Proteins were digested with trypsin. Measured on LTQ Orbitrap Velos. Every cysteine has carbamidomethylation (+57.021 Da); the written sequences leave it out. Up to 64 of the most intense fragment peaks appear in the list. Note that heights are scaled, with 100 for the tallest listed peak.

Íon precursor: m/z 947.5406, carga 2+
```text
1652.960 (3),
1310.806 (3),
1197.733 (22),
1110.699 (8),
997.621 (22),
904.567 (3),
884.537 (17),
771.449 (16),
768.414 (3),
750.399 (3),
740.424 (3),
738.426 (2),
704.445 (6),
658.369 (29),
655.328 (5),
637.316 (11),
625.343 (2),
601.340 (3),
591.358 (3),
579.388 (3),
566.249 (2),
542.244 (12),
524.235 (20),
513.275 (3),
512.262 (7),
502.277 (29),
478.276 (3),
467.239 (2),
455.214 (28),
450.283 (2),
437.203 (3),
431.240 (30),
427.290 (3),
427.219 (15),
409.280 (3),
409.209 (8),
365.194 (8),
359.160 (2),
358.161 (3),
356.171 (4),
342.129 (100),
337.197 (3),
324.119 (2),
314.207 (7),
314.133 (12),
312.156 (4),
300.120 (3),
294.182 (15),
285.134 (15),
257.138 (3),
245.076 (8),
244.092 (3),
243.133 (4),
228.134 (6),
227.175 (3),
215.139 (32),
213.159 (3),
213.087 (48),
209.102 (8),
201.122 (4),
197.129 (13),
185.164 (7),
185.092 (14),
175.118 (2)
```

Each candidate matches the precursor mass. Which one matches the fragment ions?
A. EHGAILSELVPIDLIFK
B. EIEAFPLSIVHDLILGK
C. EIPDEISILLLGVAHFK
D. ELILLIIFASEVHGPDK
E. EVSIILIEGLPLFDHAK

C, which is EIPDEISILLLGVAHFK. The matched b and y ions number 1 for A, 1 for B, 13 for C, 1 for D and 0 for E.

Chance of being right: 99%
Fragment matches: 294.182 (y2), 431.240 (y3), 502.277 (y4), 601.340 (y5), 658.369 (y6), 771.449 (y7), 884.537 (y8), 997.621 (y9), 1110.699 (y10), 1197.733 (y11), 1310.806 (y12), 243.133 (b2), 455.214 (b4), 437.203 (b4-H2O), 566.249 (b5-H2O), 215.139 (a2), 427.219 (a4), 228.134 (int GVA), 314.207 (int ISI), 324.119 (int PDE-H2O), 342.129 (int PDE), 356.171 (int AHF), 358.161 (int DEI), 365.194 (int GVAH), 427.290 (int ISIL), 542.244 (int PDEIS), 655.328 (int PDEISI)